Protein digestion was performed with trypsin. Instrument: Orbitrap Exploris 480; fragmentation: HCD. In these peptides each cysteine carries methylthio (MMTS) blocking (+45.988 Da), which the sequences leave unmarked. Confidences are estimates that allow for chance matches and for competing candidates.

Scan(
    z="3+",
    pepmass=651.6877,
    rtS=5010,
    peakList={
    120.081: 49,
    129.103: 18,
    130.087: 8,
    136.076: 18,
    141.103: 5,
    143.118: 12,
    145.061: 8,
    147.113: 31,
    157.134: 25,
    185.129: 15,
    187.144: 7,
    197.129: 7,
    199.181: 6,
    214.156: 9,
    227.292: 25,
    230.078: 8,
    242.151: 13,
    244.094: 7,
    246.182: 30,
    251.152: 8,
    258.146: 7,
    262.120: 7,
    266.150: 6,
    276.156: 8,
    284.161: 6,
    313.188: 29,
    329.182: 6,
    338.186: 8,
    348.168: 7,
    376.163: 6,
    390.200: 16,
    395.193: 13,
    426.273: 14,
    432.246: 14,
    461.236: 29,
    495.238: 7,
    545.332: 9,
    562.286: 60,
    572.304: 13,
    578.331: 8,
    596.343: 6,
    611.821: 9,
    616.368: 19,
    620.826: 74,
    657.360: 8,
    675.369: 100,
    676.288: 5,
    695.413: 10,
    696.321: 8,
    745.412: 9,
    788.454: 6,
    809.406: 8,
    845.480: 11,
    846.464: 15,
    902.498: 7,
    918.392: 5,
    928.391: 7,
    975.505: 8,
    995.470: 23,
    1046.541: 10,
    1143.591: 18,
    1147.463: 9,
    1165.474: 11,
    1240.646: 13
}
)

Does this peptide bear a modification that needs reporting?
No modification to report.

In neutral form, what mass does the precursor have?
1952.041 Da, which is the difference m/z − 1.00728 multiplied by 3.

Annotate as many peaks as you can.
147.11 y(1)+
246.18 y(2)+
432.25 y(4)+
545.33 y(5)+
616.37 y(6)+
745.41 y(7)+
846.46 y(8)+
975.51 y(9)+
1046.54 y(10)+
1143.59 y(11)+
572.30 y(11)++
1240.65 y(12)+
620.83 y(12)++
185.13 b(2)+
313.19 b(3)+
426.27 b(4)+
129.10 y(1)-H2O+
130.09 y(1)-NH3+
611.82 y(12)-H2O++
596.34 b(6)-H2O+
695.41 b(7)-H2O+
157.13 a(2)+
266.15 PPA internal
329.18 QLS internal
395.19 PPAE internal

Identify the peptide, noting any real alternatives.
AIQLSTVPPAETEAIADVK [confident, 99%]

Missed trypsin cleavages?
It has none.

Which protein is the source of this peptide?
Is a member of the PF|00364 Biotin-requiring enzymes family (BLP1, Q8VZ68), residues 55 to 73 (other genes whose proteins hold it: 1).